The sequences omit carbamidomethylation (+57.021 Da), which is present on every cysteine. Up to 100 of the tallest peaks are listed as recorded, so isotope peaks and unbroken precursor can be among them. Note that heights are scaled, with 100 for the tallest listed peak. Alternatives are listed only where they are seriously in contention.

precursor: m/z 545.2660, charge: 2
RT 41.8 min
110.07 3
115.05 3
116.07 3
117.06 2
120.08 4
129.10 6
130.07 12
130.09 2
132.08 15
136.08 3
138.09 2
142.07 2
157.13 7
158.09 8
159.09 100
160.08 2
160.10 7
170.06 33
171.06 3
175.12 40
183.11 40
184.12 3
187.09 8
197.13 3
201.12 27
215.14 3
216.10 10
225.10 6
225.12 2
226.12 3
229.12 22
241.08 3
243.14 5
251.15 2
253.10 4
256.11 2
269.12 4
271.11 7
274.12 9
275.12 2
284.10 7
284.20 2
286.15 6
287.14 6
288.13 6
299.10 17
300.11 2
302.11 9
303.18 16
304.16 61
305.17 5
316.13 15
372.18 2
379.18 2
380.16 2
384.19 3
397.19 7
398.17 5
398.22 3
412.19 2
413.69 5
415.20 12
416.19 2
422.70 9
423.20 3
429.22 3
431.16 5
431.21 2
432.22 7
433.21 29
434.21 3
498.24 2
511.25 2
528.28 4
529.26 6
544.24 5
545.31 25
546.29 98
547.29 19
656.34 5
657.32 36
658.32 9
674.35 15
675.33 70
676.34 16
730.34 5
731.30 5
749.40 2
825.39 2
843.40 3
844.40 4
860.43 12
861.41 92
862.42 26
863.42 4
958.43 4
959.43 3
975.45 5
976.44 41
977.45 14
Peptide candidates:
  LDWELEQ[Deamidated]R (0.99)
PTMs: deamidation on Q7
Molecular formula: C48H72N12O17
Theoretical neutral mass: 1088.5138 Da
Source protein: THO complex subunit 5 (THOC5, Q13769)
Order taken from the database: E4-L5
Peak labels: 175.12 y1+, 304.16 y2+, 433.21 y3+, 675.33 y5+, 861.41 y6+, 431.21 y6++, 976.44 y7+, 229.12 b2+, 415.20 b3+, 657.32 b5+, 158.09 y1-NH3+, 286.15 y2-H2O+, 287.14 y2-NH3+, 528.28 y4-H2O+, 529.26 y4-NH3+, 843.40 y6-H2O+, 422.70 y6-NH3++, 958.43 y7-H2O+, 397.19 b3-H2O+, 201.12 a2+, 215.14 internal EL-CO, 225.12 internal EL-H2O, 243.14 internal EL, 274.12 internal DW-CO, 288.13 internal WE-CO, 302.11 internal DW, 316.13 internal WE, 372.18 internal ELE, 429.22 internal WEL, 431.16 internal DWE, 544.24 internal DWEL, 159.09 W immonium, 160.10 W immonium M+1, 275.12 internal DW-CO M+1, 305.17 y2+ M+1, 423.20 y6-NH3++ M+1, 434.21 y3+ M+1, 658.32 b5+ M+1, 676.34 y5+ M+1, 862.42 y6+ M+1, 863.42 y6+ M+2, 977.45 y7+ M+1

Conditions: The biological material was derived from Homo sapiens. enzyme=trypsin. Fragmentation mode: HCD.